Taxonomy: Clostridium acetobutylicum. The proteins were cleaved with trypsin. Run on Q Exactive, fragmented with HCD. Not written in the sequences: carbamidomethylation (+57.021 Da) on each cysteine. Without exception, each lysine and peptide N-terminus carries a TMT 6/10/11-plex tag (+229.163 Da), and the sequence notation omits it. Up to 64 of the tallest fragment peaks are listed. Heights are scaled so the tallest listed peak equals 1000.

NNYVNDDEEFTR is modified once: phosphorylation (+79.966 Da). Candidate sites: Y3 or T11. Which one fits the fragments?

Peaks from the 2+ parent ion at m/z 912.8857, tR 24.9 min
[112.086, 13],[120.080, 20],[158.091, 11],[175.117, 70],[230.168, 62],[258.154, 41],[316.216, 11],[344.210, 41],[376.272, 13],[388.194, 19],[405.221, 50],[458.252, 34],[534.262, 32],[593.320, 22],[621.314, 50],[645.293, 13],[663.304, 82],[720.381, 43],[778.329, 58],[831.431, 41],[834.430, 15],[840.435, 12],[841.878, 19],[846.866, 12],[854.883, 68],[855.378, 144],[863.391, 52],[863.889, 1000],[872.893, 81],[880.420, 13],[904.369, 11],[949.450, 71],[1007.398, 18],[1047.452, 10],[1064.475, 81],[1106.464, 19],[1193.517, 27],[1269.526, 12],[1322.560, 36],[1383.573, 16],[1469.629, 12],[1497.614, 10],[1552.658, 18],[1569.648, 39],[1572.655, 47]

Site = T11; peptide = NNYVNDDEEFT[Phospho]R. A fit to b3 at 621.314, b6 at 949.450 and b7 at 1064.475 is obtained with T11 and not with Y3.

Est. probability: 99%
Explained peaks:
175.117	y1 +R
344.210	b1 +N
458.252	b2 +N
621.314	b3 +Y
720.381	b4 +V
834.430	b5 +N
949.450	b6 +D
1064.475	b7 +D
1193.517	b8 +E
1322.560	b9 +E
1469.629	b10 +F
158.091	y1-NH3
258.154	y2-H3PO4
405.221	y3-H3PO4
534.262	y4-H3PO4
663.304	y5-H3PO4
778.329	y6-H3PO4
1007.398	y8-H3PO4
1106.464	y9-H3PO4
1269.526	y10-H3PO4
1383.573	y11-H3PO4
1047.452	b7-NH3
1552.658	b11-H3PO4
316.216	a1
593.320	a3
863.889	prec-H3PO4++
904.369	prec-NH3++
112.086	R-NH3 immonium
120.080	F immonium
230.168	cleaved tag